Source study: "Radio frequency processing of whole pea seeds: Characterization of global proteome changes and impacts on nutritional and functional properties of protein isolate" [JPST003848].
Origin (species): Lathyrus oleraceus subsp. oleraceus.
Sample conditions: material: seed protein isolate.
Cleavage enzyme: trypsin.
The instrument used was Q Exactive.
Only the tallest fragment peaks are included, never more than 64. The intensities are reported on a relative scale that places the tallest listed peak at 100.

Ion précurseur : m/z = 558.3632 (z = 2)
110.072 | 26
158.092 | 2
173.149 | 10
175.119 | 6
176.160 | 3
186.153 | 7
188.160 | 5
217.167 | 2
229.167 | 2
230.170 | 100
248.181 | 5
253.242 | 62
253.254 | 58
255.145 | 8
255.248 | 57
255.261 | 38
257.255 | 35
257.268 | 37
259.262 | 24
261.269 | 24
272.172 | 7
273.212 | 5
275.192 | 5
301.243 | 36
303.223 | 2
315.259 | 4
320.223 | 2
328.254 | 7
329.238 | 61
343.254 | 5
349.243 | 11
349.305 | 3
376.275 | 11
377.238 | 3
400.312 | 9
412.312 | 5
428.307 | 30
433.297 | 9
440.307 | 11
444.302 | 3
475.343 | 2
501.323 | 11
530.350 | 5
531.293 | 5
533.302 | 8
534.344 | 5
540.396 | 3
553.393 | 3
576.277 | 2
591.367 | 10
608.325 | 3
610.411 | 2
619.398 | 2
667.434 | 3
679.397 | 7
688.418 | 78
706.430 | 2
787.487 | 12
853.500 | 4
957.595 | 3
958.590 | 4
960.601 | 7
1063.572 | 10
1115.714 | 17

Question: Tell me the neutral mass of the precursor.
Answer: Multiplying (m/z − 1.00728) by 2 gives a neutral mass of 1114.712 Da.

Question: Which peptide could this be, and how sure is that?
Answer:
- [+229.1629]-VVPGTGK[+229.1629] [99%]

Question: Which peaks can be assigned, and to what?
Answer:
230.170 → intact tag
301.243 → a_1
329.238 → b_1
376.275 → y_1
400.312 → a_2
428.307 → b_2
433.297 → y_2
534.344 → y_3
591.367 → y_4
688.418 → y_5
787.487 → y_6
1115.714 → prec

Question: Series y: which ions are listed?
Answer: y1, y2, y3, y4, y5 and y6.

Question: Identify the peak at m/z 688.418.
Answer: Peak at m/z 688.418, assigned y_5: the last 5 residues (PGTGK), charge 1+.